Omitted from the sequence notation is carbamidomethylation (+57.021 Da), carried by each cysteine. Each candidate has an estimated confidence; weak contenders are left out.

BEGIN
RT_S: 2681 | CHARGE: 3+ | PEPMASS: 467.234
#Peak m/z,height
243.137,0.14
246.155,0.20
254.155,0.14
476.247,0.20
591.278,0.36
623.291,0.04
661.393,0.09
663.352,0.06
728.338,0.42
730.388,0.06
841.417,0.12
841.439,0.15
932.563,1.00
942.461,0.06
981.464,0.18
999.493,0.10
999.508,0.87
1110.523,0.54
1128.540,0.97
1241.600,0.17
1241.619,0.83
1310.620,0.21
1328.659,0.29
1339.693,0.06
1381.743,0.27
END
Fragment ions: y2+ at 246.155, y4+ at 476.247, y5+ at 591.278, y6+ at 728.338, y7+ at 841.417, y8+ at 942.461, y9+ at 999.493, y10+ at 1128.540, y11+ at 1241.619, y12+ at 1328.659, y9-H2O+ at 981.464, y10-H2O+ at 1110.523, y12-H2O+ at 1310.620, b3-H2O+ at 254.155, internal-LE at 243.137
Best hit: ASLEGTLHDTEAR
Conf.: 0.99
Monoisotopic mass: 1398.6739 Da; Share of listed intensity explained: 63%; Backbone bonds with an ion: 10 of 12; Precursor neutral mass: 1398.680 Da

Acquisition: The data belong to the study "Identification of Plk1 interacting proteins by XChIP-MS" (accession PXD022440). Material from Xenopus laevis was analysed. Sample details: material: chromatin immunoprecipitate from sperm nuclei replicated in egg extract; extract: formaldehyde cross-linked chromatin immunoprecipitation, in-gel tryptic digest. Cleavage enzyme: trypsin. The measurements were made on TripleTOF 4600.